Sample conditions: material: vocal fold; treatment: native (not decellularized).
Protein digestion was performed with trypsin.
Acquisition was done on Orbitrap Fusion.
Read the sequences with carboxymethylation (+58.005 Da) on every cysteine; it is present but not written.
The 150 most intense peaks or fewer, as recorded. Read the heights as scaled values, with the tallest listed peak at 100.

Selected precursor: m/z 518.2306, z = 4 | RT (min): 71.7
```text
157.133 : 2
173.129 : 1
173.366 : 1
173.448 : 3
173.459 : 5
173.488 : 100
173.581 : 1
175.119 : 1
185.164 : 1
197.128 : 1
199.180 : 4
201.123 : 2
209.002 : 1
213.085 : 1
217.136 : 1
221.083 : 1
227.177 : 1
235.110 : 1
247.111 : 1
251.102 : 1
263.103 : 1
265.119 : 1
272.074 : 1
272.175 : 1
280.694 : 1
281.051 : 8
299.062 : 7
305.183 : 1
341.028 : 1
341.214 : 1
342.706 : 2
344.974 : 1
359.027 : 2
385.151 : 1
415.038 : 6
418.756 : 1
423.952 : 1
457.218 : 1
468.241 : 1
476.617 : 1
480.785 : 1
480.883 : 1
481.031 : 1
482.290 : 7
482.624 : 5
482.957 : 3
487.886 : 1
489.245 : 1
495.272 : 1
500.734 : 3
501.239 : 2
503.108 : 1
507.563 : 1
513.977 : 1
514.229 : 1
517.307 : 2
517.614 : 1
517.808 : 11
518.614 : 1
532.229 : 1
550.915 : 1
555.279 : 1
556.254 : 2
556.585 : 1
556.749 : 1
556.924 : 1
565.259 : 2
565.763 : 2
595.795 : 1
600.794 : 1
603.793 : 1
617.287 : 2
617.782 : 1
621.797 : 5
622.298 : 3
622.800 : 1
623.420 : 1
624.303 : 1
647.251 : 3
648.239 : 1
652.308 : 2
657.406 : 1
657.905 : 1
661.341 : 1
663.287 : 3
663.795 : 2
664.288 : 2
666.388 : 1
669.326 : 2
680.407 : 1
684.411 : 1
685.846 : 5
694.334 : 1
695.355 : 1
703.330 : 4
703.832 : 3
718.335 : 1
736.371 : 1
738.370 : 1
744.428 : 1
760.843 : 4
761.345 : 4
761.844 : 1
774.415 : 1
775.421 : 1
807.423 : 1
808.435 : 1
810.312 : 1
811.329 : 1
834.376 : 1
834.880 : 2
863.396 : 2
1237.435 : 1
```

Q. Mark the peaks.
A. 305.183 (y3 +SAK); 468.241 (y4 +Y); 555.279 (y5 +S); 669.326 (y6 +N); 863.396 (y8 +GH); 500.734 (y9^2 +H); 565.259 (y10^2 +E); 621.797 (y11^2 +L); 703.330 (y12^2 +Y); 760.843 (y13^2 +D); 507.563 (y13^3); 834.376 (y14^2 +F); 201.123 (y2-17); 556.254 (y10-18^2); 272.074 (b2-18); 385.151 (b3-18); 532.229 (b4-18); 647.251 (b5-18); 648.239 (b5-17); 810.312 (b6-18); 513.977 (precursor-17^4); 501.239 (y9^2 13C); 514.229 (precursor-17^4 13C); 565.763 (y10^2 13C); 622.298 (y11^2 13C); 622.800 (y11^2 13C2); 703.832 (y12^2 13C); 761.345 (y13^2 13C); 761.844 (y13^2 13C2); 834.880 (y14^2 13C)

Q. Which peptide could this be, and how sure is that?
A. QCIFDYLEHGHNSYSAK
Confidence in the match: 99%

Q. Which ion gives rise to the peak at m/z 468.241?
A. m/z 468.241 corresponds to y4, i.e. the last 4 residues (YSAK), charge 1+.